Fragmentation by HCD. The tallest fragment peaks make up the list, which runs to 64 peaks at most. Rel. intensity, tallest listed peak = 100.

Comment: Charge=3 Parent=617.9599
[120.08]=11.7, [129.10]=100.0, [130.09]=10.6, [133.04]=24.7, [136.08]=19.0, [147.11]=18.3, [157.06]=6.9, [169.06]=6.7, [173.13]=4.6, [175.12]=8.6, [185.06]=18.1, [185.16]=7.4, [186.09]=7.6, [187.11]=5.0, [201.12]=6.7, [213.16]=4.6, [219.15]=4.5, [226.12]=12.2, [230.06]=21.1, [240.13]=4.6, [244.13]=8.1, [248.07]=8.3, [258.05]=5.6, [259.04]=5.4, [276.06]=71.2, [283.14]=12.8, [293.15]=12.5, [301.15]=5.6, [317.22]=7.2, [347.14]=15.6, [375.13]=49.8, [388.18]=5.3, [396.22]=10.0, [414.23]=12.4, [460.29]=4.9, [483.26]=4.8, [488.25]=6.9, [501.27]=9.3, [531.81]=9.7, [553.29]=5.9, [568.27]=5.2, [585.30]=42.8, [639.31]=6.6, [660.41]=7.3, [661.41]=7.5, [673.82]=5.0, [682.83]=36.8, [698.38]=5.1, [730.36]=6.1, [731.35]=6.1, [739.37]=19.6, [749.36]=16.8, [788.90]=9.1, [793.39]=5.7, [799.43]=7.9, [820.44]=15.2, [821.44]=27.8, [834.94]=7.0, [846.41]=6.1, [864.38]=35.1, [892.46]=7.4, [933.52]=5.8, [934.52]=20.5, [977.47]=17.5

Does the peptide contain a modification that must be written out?
Yes. Mods: carbamidomethylation on C1, deamidation on N10 and carbamidomethylation on C13.

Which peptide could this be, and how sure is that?
- C[Carbamidomethyl]DVISGDKIN[Deamidated]GNC[Carbamidomethyl]TGIK (99%)

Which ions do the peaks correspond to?
y_1-H2O at 129.10; y_1-NH3 at 130.09; a_1 at 133.04; y_1 at 147.11; internal VI-CO at 185.16; y_4-NH3++ at 201.12; internal VI at 213.16; internal DK at 244.13; a_2 at 248.07; b_2-H2O at 258.05; b_2 at 276.06; internal GDK at 301.15; y_3 at 317.22; a_3 at 347.14; b_3 at 375.13; internal SGDK at 388.18; internal GDKI at 414.23; y_10++ at 553.29; y_12++ at 639.31; y_13-H2O++ at 673.82; y_13++ at 682.83; y_14-H2O++ at 730.36; y_7-H2O at 731.35; y_14++ at 739.37; y_7 at 749.36; y_15++ at 788.90; y_8 at 864.38; y_9 at 977.47